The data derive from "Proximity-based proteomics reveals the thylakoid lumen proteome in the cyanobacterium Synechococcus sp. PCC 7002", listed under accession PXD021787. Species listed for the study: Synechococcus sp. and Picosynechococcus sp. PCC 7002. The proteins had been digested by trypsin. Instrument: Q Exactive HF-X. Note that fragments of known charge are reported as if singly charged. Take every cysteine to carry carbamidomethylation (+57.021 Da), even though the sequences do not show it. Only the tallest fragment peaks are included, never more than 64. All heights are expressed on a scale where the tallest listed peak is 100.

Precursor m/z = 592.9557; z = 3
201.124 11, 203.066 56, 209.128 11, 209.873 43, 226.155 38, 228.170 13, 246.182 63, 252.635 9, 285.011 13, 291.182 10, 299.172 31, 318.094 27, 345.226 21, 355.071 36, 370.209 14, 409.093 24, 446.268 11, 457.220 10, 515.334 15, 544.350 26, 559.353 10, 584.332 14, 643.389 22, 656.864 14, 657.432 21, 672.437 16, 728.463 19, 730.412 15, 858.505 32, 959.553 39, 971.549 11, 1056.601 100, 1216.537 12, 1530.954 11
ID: SDDM(ox)QGRNEALNAIVK (near certain, 99%)
Elemental formula: C71H121N23O28S
Error: -1.1 ppm
Bonds covered: 8 of 15
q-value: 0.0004
Stretches of unproven order: S1-D2, Q5-R7, N8-E9, N12-I14, V15-K16
Explained peaks:
201.124 11 [none], 203.066 56 [b2], 209.128 11 [none], 209.873 43 [none], 226.155 38 [none], 228.170 13 [y2-H2O], 246.182 63 [y2], 252.635 9 [none], 285.011 13 [none], 291.182 10 [none], 299.172 31 [int ALN], 318.094 27 [b3], 345.226 21 [none], 355.071 36 [none], 370.209 14 [int ALNA], 409.093 24 [none], 446.268 11 [none], 457.220 10 [none], 515.334 15 [none], 544.350 26 [y5], 559.353 10 [none], 584.332 14 [y11-NH3++], 643.389 22 [none], 656.864 14 [y12++], 657.432 21 [y6], 672.437 16 [none], 728.463 19 [y7], 730.412 15 [none], 858.505 32 [none], 959.553 39 [none], 971.549 11 [y9], 1056.601 100 [none], 1216.537 12 [none], 1530.954 11 [none]